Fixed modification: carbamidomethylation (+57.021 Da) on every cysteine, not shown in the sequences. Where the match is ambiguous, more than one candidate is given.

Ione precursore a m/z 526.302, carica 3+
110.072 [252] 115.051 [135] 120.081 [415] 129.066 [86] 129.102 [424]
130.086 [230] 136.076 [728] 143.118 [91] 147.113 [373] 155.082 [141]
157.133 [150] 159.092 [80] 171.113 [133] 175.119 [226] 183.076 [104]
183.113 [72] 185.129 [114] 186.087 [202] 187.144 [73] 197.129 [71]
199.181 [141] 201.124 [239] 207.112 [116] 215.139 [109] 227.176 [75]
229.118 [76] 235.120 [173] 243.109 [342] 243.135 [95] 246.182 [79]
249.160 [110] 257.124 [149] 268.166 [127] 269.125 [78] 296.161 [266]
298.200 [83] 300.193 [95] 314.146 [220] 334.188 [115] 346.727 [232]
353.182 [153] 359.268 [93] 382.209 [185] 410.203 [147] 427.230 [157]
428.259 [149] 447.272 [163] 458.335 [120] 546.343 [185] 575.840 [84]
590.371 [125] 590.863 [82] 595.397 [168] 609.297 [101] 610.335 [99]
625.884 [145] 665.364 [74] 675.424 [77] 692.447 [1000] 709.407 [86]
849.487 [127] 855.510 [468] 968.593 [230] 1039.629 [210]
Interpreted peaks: 147.113 -> y(1) +K; 246.182 -> y(2) +V; 359.268 -> y(3) +L; 458.335 -> y(4) +V; 595.397 -> y(5) +H; 298.200 -> y(5) 2+; 692.447 -> y(6) +P; 346.727 -> y(6) 2+; 855.510 -> y(7) +Y; 428.259 -> y(7) 2+; 968.593 -> y(8) +L; 1039.629 -> y(9) +A; 183.076 -> b(2) +(-18.01)-EA; 296.161 -> b(3) +L; 353.182 -> b(4) +G; 410.203 -> b(5) +G; 609.297 -> b(7) +QA; 129.102 -> y(1)-H2O; 130.086 -> y(1)-NH3; 675.424 -> y(6)-NH3; 575.840 -> y(10)-NH3 2+; 155.082 -> a(2); 268.166 -> a(3); 382.209 -> a(5); 115.051 -> internal-GG; 143.118 -> internal-LG-CO; 157.133 -> internal-AL-CO; 171.113 -> internal-LG; 185.129 -> internal-AL; 186.087 -> internal-GQ; 235.120 -> internal-PH; 243.109 -> internal-GGQ; 257.124 -> internal-GQA; 314.146 -> internal-GGQA; 334.188 -> internal-PHV; 447.272 -> internal-PHVL; 546.343 -> internal-PHVLV; 110.072 -> H immonium; 136.076 -> Y immonium
Proposed sequence: (-18.01)-EALGGQALYPHVLVK
Confidence in the match: medium, 70%
Observed mass: 1575.884 Da

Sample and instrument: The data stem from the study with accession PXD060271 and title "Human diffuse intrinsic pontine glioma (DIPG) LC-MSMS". Taxonomy: Homo sapiens. Sample details: material: cells; extract: anti-Flag immunoprecipitation. The peptides come from proteins digested with trypsin. The mass spectrometer used was Q Exactive HF, with HCD as the fragmentation method.